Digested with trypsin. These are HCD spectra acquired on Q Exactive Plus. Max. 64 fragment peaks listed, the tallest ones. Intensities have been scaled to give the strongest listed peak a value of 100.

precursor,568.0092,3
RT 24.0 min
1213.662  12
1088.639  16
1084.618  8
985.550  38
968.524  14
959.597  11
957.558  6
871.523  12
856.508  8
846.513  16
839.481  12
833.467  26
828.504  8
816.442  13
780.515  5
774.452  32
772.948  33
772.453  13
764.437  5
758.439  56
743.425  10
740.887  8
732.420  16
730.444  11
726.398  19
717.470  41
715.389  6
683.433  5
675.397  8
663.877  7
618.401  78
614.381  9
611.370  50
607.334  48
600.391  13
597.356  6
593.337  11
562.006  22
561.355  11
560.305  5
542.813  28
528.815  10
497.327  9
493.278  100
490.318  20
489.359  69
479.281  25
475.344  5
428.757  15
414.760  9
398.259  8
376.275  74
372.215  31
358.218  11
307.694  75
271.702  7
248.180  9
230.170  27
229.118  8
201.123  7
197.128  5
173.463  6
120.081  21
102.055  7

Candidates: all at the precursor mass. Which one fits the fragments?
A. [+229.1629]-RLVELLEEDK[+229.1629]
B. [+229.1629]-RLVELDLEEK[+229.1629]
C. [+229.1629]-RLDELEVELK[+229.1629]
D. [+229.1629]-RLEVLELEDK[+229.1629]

Option: C; peptide: [+229.1629]-RLDELEVELK[+229.1629]. The counts of b and y ions that match are 2 for A, 2 for B, 20 for C and 2 for D.

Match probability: 0.99
Explained peaks: 102.055 [Imm-E]; 201.123 [internal LD-CO]; 229.118 [internal LD]; 230.170 [tag ion]; 307.694 [b3(2+)]; 372.215 [b4(2+)]; 376.275 [y1]; 428.757 [b5(2+)]; 489.359 [y2]; 493.278 [b6(2+)]; 542.813 [b7(2+)]; 562.006 [precursor-H2O(3+)]; 593.337 [y8-H2O(2+)]; 597.356 [b3-NH3]; 600.391 [y3-H2O]; 607.334 [b8(2+)]; 614.381 [b3]; 618.401 [y3]; 663.877 [b9(2+)]; 717.470 [y4]; 726.398 [b4-NH3]; 743.425 [b4]; 828.504 [y5-H2O]; 839.481 [b5-NH3]; 846.513 [y5]; 856.508 [b5]; 957.558 [a6]; 959.597 [y6]; 968.524 [b6-NH3]; 985.550 [b6]; 1084.618 [b7]; 1088.639 [y7]; 1213.662 [b8]